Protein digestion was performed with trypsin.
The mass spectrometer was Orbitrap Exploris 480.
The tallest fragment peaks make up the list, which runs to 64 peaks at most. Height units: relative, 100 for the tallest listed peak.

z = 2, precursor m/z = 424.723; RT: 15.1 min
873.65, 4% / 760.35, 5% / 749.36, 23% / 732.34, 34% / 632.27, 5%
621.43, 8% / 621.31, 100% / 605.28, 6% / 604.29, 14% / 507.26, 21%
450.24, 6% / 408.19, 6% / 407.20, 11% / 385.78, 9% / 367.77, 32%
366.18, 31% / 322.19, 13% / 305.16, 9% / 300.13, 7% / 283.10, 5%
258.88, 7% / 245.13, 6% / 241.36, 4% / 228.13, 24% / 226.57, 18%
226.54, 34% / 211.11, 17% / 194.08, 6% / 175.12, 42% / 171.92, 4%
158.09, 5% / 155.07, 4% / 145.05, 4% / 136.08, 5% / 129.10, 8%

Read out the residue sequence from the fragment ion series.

Precursor neutral mass is 847.431 Da (m/z 424.723, charge state 2+).

For the y series, read from the C-terminus and start from water plus a proton (19.018):
y1 175.12: +156.10 = R
y2 322.19: +147.07 = F
y3 450.24: +128.05 = Q
y4 507.26: +57.02 = G
y5 621.31: +114.05 = N
y6 749.36: +128.05 = Q
Gap between the last y ion and the whole peptide (MH+): 99.08 = V

Peptide: VQNGQFR | calculated mass: 847.430 Da.

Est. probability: 0.99
Ion assignments:
y5: 621.31
y1: 175.12
y6-NH3: 732.34
b2: 228.13
y6: 749.36
y4: 507.26
b2-NH3: 211.11
y5-NH3: 604.29
y2: 322.19
y2-NH3: 305.16
int(QNG): 300.13
y3: 450.24
y1-NH3: 158.09